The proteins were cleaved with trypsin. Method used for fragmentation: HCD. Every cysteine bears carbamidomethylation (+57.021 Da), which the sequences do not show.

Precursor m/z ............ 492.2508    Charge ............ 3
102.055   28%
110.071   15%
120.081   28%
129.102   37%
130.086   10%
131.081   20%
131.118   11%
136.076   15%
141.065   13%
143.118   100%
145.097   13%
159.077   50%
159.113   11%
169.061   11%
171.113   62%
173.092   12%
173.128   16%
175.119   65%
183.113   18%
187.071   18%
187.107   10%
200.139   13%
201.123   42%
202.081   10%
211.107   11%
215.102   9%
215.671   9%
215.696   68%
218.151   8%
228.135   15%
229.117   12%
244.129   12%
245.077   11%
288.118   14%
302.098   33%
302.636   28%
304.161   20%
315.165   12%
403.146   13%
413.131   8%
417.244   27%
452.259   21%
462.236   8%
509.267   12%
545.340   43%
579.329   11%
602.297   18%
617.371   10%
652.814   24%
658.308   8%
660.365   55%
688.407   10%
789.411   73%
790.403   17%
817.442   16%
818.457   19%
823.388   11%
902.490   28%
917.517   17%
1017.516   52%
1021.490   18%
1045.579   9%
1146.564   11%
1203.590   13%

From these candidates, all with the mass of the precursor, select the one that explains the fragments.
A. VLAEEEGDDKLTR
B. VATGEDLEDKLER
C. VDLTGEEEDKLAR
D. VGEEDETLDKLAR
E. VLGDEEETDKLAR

It's B: VATGEDLEDKLER. Matched b and y ions stand at 1 for A, 14 for B, 2 for C, 1 for D and 1 for E.

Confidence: 0.99
Fragment ions: imm. E 102.055 | TG-CO internal 131.081 | TG-H2O internal 141.065 | a2 143.118 | AT-CO internal 145.097 | TG internal 159.077 | GE-H2O internal 169.061 | b2 171.113 | AT internal 173.092 | y1 175.119 | GE internal 187.071 | DL-CO internal 201.123 | DL internal 229.117 | DK internal 244.129 | ED internal 245.077 | TGE internal 288.118 | GED internal 302.098 | y2 304.161 | TGED internal 403.146 | y3 417.244 | y8^2 509.267 | y4 545.340 | y10^2 602.297 | y11^2 652.814 | y5 660.365 | y6 789.411 | y7 902.490 | y8 1017.516 | y9 1146.564 | y10 1203.590